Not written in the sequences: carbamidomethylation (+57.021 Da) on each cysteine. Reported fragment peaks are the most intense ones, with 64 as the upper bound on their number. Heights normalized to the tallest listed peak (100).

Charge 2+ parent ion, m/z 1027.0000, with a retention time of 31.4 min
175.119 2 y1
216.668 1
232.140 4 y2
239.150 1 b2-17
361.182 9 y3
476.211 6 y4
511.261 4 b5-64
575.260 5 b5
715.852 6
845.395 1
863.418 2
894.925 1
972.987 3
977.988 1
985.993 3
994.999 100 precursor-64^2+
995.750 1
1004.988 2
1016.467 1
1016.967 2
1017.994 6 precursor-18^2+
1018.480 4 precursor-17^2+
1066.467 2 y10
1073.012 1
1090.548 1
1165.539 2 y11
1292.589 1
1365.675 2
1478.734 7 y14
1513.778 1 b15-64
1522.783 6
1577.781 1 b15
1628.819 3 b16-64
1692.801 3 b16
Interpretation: VRGM(ox)DITVVTTATTDDEGR
Certainty: good
PTMs: oxidation on M4; Share of listed intensity explained: 81%; Backbone bonds with an ion: 7 of 18; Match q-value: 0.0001; Protein's organism: Frankia alni; Observed mass: 2051.985 Da; Residues the ladder does not order: V1-D5, I6-V8, T10-D15

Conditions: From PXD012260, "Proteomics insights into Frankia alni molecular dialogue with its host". In terms of species, the sample is from Frankia alni ACN14a. Experimental condition: strain: ACN14a. The protease here was trypsin. Note that the instrument was Q Exactive.